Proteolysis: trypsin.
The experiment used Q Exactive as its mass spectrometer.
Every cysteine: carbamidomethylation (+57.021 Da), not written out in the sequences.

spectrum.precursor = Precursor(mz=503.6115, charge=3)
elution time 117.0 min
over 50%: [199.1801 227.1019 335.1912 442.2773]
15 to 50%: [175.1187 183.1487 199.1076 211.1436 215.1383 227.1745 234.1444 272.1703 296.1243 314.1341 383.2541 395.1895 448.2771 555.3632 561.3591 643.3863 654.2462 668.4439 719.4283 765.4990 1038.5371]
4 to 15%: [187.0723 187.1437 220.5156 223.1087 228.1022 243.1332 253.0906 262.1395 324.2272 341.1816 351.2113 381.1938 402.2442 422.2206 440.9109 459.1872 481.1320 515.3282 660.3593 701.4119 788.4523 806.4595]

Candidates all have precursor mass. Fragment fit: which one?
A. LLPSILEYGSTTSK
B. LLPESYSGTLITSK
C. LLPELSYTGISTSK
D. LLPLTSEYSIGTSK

Choice B (LLPESYSGTLITSK). The b and y ions that match come to 5 for A, 8 for B, 5 for C and 4 for D.

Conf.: 0.99
Interpreted peaks: a2 at 199.18, b2 at 227.17, y2 at 234.14, internal-PES-H2O at 296.12, internal-PES at 314.13, b3 at 324.23, y3 at 335.19, y7-H2O++ at 351.21, y4 at 448.28, y5 at 561.36, y7-H2O at 701.41, y7 at 719.43, y8-H2O at 788.45, y8 at 806.46, y10-H2O at 1038.54